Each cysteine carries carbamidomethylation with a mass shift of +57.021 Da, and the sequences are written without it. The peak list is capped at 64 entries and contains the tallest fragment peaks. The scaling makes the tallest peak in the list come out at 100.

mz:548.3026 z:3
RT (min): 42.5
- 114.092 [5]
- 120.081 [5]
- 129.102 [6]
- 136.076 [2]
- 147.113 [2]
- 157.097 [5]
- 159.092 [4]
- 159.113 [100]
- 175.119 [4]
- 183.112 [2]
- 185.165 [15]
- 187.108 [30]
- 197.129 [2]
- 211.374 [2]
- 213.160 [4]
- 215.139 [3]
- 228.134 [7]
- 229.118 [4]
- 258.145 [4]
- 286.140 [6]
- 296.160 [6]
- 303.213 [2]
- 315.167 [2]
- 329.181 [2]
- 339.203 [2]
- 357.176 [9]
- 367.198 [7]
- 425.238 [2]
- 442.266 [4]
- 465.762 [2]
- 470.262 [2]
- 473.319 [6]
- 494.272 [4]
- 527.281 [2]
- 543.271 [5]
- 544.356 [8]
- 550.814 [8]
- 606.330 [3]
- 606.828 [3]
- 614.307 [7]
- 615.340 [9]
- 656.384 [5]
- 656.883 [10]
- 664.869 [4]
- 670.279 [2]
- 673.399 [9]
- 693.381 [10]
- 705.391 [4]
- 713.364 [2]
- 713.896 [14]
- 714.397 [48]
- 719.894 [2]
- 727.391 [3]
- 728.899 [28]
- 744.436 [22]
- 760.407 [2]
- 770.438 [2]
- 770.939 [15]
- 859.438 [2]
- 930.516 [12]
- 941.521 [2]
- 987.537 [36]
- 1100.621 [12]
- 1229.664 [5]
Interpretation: SVAGVELGWAEAGIRK (prob. 99%)
Molecular formula: C73H119N21O22; Theoretical neutral mass: 1641.8839 Da; Error: +1.3 ppm; Matched intensity: 65%; Protein: Arginine biosynthesis bifunctional protein ArgJ (argJ, Q0K6N4); Measured neutral mass: 1641.886 Da; Residues the ladder does not order: S1-V2, G13-I14
Fragment ions:
147.11  y(1)
303.21  y(2)
473.32  y(4)
544.36  y(5)
673.40  y(6)
744.44  y(7)
930.52  y(8)
465.76  y(8)^2+
987.54  y(9)
494.27  y(9)^2+
1100.62  y(10)
550.81  y(10)^2+
1229.66  y(11)
615.34  y(11)^2+
664.87  y(12)^2+
693.38  y(13)^2+
728.90  y(14)^2+
187.11  b(2)
258.15  b(3)
315.17  b(4)
129.10  y(1)-18
606.33  y(11)-18^2+
606.83  y(11)-17^2+
719.89  y(14)-18^2+
159.11  a(2)
157.10  int(GV)
228.13  int(VAG)
229.12  int(VE)
286.14  int(GVE)
357.18  int(AGVE)
159.09  Imm-W

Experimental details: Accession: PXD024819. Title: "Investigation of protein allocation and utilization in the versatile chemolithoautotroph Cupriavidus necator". In terms of species, the sample is from Cupriavidus necator H16. Conditions of this sample: strain: H16 (DSM 428); genome: GCA_000009285.2; material: whole cells; setting: chemostat steady state; medium: minimal medium, ammonium limitation (fructose carbon source); dilution rate: 0.20 per hour. Peptides were produced with trypsin as the protease. Spectra were recorded on Q Exactive HF using HCD fragmentation.